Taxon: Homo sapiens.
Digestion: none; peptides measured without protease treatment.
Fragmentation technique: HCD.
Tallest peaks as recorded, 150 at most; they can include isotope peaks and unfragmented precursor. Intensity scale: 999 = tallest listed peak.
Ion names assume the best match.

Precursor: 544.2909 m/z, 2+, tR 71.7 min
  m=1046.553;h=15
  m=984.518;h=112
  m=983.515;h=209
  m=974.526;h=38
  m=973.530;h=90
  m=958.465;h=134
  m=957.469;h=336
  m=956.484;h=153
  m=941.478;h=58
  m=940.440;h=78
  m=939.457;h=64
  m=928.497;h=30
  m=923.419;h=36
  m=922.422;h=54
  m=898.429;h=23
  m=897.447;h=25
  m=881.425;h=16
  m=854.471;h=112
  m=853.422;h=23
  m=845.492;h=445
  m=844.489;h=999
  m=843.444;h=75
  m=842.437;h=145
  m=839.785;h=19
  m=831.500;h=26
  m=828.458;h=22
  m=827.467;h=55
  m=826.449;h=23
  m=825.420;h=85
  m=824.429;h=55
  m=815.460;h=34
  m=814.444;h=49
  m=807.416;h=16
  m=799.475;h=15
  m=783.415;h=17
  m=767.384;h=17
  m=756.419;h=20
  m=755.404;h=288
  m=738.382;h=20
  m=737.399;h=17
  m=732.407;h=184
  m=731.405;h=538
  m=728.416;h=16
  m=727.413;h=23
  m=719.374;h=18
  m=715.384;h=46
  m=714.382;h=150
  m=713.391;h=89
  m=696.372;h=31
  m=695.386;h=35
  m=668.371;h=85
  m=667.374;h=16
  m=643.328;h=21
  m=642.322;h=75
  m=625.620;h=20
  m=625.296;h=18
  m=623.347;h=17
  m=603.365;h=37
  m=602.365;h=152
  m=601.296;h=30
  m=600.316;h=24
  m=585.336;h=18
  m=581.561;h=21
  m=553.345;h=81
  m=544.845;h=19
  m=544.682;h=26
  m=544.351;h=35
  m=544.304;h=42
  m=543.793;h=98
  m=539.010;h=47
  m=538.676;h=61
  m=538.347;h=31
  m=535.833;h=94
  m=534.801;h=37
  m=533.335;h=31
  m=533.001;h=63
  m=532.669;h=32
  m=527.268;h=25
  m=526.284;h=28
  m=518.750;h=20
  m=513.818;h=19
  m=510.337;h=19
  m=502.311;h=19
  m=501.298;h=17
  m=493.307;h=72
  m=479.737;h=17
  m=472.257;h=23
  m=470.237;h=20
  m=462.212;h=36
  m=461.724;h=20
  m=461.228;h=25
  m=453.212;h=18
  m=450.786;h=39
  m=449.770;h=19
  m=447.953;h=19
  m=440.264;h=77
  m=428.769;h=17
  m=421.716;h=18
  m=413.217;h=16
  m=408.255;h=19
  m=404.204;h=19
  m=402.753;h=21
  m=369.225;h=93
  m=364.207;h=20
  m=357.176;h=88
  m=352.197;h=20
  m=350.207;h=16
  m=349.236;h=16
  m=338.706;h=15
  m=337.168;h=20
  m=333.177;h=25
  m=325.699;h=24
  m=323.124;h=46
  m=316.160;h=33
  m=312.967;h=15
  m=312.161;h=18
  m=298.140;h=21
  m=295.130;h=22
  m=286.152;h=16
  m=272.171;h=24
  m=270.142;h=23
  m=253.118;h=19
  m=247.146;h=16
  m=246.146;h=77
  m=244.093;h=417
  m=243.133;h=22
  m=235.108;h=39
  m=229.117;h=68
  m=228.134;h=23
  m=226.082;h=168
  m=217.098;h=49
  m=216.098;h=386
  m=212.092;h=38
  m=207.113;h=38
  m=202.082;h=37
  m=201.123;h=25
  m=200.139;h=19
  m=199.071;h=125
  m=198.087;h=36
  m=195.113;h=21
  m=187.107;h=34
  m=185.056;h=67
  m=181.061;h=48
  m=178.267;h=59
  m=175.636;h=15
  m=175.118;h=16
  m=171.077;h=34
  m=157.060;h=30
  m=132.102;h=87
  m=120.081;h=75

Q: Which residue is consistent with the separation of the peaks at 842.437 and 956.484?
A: That is a gap of 114.047, so it matches asparagine (N) (residue mass 114.043).

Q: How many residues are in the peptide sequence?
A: 9 amino acid residues.

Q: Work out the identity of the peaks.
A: 132.102 y1, 201.123 LS internal, 202.082 SN internal, 216.098 a2, 226.082 b2-H2O, 228.134 y2-H2O, 229.117 y2-NH3, 243.133 EL internal, 244.093 b2, 246.146 y2, 286.152 ER internal, 333.177 y3, 357.176 b3, 585.336 y5-NH3, 602.365 y5, 603.365 y5 M+1, 625.296 b5-NH3, 642.322 b5, 643.328 b5 M+1, 713.391 y6-H2O, 714.382 y6-NH3, 715.384 y6-NH3 M+1, 727.413 a6, 728.416 a6 M+1, 731.405 y6, 732.407 y6 M+1, 737.399 b6-H2O, 738.382 b6-NH3, 755.404 b6, 814.444 a7, 824.429 b7-H2O, 827.467 y7-NH3, 842.437 b7, 843.444 b7 M+1, 844.489 y7, 845.492 y7 M+1, 939.457 b8-NH3, 956.484 b8, 973.530 y8, 974.526 y8 M+1

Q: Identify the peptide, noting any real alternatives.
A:
- NELERLSNL: 99%

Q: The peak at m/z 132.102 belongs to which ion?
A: The peak at m/z 132.102 is the ion y1, which here means the last residue (L), charge 1+.

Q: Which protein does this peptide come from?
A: Mediator of RNA polymerase II transcription subunit 27 (MED27, Q6P2C8), residues 68 to 76.

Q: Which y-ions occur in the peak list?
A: y1, y2, y3, y5, y6, y7 and y8.